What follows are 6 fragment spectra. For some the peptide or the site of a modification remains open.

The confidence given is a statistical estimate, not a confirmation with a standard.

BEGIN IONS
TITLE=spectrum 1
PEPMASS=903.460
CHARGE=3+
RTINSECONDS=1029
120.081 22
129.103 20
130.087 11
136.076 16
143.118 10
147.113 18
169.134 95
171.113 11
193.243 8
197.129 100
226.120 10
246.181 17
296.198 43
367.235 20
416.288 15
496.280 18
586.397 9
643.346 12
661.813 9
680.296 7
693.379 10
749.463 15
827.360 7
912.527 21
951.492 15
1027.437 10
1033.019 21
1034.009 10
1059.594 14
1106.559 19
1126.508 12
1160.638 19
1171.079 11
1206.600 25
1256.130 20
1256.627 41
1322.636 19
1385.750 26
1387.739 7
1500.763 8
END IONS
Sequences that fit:
#1 PVVAEFYGSKEDPQTFYYAVAVVK as its M+1 isotope, probability 90%
Theoretical neutral mass: 2706.3581 Da | Explained intensity: 92% | Species: Homo sapiens | Measured neutral mass: 2707.358 Da (M+1 peak)
Peak identities:
147.113: y1 +K
246.181: y2 +V
416.288: y4 +AV
586.397: y6 +AV
749.463: y7 +Y
912.527: y8 +Y
1059.594: y9 +F
1160.638: y10 +T
1385.750: y12 +PQ
693.379: y12^2
1500.763: y13 +D
951.492: y17^2
1033.019: y18^2 +Y
1106.559: y19^2 +F
1171.079: y20^2 +E
1206.600: y21^2 +A
1256.130: y22^2 +V
197.129: b2 +PV
296.198: b3 +V
367.235: b4 +A
496.280: b5 +E
643.346: b6 +F
1322.636: b12
661.813: b12^2
129.103: y1-H2O
130.087: y1-NH3
169.134: a2
143.118: int VA-CO
171.113: int VA
226.120: int PQ
120.081: immonium F
136.076: immonium Y
1256.627: y22^2 iso1

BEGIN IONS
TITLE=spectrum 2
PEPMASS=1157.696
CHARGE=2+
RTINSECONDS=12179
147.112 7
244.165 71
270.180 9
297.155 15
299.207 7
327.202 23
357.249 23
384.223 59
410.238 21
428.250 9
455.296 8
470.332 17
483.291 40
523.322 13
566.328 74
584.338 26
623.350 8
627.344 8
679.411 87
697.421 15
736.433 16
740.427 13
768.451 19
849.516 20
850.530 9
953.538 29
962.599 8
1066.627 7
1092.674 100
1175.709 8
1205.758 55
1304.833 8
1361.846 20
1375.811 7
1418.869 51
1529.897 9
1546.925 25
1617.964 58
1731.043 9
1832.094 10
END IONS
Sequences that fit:
#1 (carb)-LLGGVTIAQGGVLPNIQAVLLPK, probability 99%
Theoretical neutral mass: 2313.3784 Da | Explained intensity: 80% | Measured neutral mass: 2313.377 Da
Peak identities:
147.112: y1 +K
244.165: y2 +P
357.249: y3 +L
470.332: y4 +L
1092.674: y10
1205.758: y11 +L
1304.833: y12 +V
1361.846: y13 +G
1418.869: y14 +G
1617.964: y16 +AQ
1731.043: y17 +I
1832.094: y18 +T
270.180: b2 +(carb)-LL
327.202: b3 +G
384.223: b4 +G
483.291: b5 +V
584.338: b6 +T
697.421: b7 +I
953.538: b10 +AQG
566.328: b6-H2O
679.411: b7-H2O
299.207: a3
455.296: a5
623.350: int PNIQAV

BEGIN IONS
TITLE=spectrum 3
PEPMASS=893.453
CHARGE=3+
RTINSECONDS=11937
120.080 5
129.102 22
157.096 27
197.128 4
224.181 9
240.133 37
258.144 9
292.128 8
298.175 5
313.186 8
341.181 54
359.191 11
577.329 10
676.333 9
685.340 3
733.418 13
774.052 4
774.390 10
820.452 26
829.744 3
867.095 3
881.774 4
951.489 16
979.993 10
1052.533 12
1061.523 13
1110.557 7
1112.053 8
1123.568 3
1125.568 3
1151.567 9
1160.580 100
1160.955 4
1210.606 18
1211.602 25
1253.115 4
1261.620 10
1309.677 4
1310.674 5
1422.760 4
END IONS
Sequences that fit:
#1 (carb)-LTTPTYGDLNHLVSATMSGVTTSLR, probability 99%
Theoretical neutral mass: 2677.3381 Da | Explained intensity: 86% | Species: Homo sapiens | Measured neutral mass: 2677.337 Da
Peak identities:
577.329: y5
733.418: y7 +GV
820.452: y8 +S
951.489: y9 +M
1052.533: y10 +T
1123.568: y11 +A
1210.606: y12 +S
1309.677: y13 +V
1422.760: y14 +L
979.993: y19^2
1061.523: y20^2 +Y
1112.053: y21^2 +T
1160.580: y22^2 +P
774.052: y22^3
1261.620: y24^2 +TT
157.096: b1 +(carb)-L
258.144: b2 +T
359.191: b3 +T
685.340: b12^2
1151.567: y22-H2O^2
1253.115: y24-NH3^2
240.133: b2-H2O
341.181: b3-H2O
676.333: b12-H2O^2
129.102: a1
1211.602: y12 iso1
1310.674: y13 iso1

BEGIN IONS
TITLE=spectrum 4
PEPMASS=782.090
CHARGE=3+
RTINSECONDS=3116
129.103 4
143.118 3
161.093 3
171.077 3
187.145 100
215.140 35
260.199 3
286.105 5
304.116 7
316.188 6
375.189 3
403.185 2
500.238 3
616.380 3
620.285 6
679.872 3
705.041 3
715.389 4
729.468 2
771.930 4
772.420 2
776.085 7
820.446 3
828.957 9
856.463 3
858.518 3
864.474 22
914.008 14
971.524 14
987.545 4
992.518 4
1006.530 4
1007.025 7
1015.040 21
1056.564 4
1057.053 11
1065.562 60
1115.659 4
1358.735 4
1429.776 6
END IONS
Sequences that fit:
#1 TLTSDVANLANEKEELNNKLK, probability 99%
Theoretical neutral mass: 2343.2282 Da | Explained intensity: 93% | Species: Homo sapiens | Measured neutral mass: 2343.248 Da
Peak identities:
260.199: y2 +LK
616.380: y5 +NNK
729.468: y6 +L
858.518: y7 +E
987.545: y8 +E
1115.659: y9 +K
1358.735: y11 +NE
679.872: y11^2
1429.776: y12 +A
715.389: y12^2
771.930: y13^2 +L
828.957: y14^2 +N
864.474: y15^2 +A
914.008: y16^2 +V
971.524: y17^2 +D
1015.040: y18^2 +S
1065.562: y19^2 +T
215.140: b2 +TL
316.188: b3 +T
129.103: y1-H2O
820.446: y14-NH3^2
1006.530: y18-NH3^2
1056.564: y19-H2O^2
1057.053: y19-NH3^2
500.238: b5-H2O
187.145: a2
776.085: p-H2O^3
286.105: int TSD-H2O
304.116: int TSD
403.185: int TSDV
1007.025: y18-NH3^2 iso1

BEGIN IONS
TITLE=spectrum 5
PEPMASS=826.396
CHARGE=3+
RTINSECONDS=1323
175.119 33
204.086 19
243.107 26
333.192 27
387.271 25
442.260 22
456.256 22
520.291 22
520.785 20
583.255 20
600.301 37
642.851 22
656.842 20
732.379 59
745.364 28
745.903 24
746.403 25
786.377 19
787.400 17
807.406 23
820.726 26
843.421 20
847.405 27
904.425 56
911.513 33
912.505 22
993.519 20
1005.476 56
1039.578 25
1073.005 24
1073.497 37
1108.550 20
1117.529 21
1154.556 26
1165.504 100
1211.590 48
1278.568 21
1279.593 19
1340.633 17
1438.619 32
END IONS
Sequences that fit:
#1 KDNRGNLLQC(cam)IC(cam)TGN(deam)GRGEWK, probability 99%
Theoretical neutral mass: 2476.1700 Da | Explained intensity: 50% | Species: Homo sapiens | Measured neutral mass: 2476.166 Da
Peak identities:
333.192: y2 +WK
732.379: y6
847.405: y7 +N(deam)
904.425: y8 +G
1005.476: y9 +T
1165.504: y10 +C(cam)
583.255: y10^2
1438.619: y12 +C(cam)I
1117.529: y19^2
911.513: b8
456.256: b8^2
520.291: b9^2 +Q
600.301: b10^2 +C(cam)
656.842: b11^2 +I
1073.005: b19^2
820.726: p-NH3^3

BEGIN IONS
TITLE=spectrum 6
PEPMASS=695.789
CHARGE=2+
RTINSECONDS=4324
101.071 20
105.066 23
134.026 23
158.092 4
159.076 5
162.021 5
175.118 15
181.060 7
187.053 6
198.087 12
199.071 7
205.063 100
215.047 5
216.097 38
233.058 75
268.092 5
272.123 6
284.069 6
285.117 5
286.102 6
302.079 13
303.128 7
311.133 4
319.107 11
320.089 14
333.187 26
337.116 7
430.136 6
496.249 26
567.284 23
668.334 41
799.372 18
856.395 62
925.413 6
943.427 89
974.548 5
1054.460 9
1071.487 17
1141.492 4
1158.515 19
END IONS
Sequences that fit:
#1 C(cam)ASQSGMTAYGTR as its M+1 isotope, probability 65%
#2 C(cam)ASQ(deam)SGMTAYGTR, probability 25%
Species: Homo sapiens | Measured neutral mass: 1389.563 Da (M+1 peak)
Peak identities (best match):
175.118: y1 +R
333.187: y3 +GT
496.249: y4 +Y
567.284: y5 +A
668.334: y6 +T
799.372: y7 +M
856.395: y8 +G
943.427: y9 +S
1071.487: y10 +Q
1158.515: y11 +S
319.107: b3 +C(cam)AS
158.092: y1-NH3
925.413: y9-H2O
1054.460: y10-NH3
1141.492: y11-NH3
430.136: b4-NH3
159.076: int AS
198.087: int SQ-H2O
216.097: int SQ
285.117: int SQS-H2O
303.128: int SQS
101.071: immonium Q

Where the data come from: The sample was sourced from Homo sapiens. Digestion enzyme: trypsin. Which fragmentation method? HCD.